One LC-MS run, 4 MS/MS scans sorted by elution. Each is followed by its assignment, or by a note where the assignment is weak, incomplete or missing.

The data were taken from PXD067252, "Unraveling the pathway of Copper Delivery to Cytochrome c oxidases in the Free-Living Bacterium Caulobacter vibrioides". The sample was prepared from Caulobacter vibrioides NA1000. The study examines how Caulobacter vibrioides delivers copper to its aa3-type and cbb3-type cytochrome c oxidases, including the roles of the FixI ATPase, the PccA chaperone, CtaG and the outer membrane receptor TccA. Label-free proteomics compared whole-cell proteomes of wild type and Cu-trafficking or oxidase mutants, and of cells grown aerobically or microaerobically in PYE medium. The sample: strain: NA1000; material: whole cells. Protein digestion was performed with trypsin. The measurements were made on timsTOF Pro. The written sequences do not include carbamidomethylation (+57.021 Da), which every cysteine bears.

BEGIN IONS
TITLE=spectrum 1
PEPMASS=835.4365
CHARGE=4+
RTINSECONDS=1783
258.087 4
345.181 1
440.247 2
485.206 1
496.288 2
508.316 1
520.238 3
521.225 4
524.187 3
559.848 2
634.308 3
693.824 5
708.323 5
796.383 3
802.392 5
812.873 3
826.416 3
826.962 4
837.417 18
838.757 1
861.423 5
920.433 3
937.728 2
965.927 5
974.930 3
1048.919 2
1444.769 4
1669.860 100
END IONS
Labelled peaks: nothing assigned
Potential peptides: no confident match

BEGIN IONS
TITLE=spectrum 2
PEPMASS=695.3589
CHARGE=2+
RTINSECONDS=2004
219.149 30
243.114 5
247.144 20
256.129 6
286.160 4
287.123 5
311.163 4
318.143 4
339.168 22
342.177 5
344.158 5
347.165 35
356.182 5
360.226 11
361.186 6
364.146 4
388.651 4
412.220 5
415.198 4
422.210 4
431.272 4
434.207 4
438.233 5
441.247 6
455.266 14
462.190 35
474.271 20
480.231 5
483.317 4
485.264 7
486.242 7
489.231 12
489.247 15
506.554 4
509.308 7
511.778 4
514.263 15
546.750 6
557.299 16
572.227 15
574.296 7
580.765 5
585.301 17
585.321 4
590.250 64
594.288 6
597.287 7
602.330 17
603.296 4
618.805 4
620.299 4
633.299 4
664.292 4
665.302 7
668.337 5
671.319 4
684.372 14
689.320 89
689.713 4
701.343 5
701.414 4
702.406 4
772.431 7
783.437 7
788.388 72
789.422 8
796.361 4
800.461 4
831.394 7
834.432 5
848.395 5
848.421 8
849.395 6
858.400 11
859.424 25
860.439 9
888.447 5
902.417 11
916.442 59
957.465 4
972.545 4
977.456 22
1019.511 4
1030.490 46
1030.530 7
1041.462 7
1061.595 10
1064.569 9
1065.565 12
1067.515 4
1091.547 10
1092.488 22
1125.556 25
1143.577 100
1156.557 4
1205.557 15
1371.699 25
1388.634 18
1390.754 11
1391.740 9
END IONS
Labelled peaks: nothing assigned
Potential peptides: unassigned

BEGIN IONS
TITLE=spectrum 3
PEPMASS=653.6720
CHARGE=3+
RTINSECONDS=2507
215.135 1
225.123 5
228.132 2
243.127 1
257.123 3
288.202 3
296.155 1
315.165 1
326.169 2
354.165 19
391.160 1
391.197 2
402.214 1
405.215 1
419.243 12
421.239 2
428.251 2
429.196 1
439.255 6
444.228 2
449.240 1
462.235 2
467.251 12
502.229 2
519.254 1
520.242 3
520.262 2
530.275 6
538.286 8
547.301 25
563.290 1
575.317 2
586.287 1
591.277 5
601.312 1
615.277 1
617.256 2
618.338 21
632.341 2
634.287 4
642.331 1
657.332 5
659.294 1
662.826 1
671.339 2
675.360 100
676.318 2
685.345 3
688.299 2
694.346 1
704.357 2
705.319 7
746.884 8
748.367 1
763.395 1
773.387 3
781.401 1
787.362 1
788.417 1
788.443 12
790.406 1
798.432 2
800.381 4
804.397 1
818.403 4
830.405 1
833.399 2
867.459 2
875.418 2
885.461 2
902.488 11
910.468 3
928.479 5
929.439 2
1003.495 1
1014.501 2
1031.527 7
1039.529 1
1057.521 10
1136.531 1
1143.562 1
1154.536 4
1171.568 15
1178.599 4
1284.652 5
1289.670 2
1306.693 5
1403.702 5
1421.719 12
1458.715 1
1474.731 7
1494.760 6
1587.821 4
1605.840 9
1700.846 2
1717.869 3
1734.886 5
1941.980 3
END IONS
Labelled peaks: nothing assigned
Potential peptides: no reliable match

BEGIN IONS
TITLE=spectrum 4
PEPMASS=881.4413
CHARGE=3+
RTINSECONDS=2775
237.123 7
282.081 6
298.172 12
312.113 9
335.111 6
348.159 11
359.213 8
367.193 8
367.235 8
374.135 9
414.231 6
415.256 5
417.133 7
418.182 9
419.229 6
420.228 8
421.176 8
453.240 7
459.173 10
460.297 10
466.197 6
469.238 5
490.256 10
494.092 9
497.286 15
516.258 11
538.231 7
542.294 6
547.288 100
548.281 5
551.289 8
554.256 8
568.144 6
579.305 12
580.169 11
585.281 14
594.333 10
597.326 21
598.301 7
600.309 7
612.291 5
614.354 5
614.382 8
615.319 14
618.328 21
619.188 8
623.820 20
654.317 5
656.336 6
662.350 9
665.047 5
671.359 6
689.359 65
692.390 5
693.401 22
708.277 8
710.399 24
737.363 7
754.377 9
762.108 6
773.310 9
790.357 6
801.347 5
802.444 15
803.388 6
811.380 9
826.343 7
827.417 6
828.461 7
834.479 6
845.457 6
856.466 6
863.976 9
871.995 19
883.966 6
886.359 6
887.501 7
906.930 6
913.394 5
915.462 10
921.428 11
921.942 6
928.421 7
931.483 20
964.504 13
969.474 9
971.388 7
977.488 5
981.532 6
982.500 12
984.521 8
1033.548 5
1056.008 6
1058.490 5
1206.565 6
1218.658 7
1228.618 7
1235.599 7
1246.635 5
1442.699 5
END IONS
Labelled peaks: nothing assigned
Potential peptides: no confident match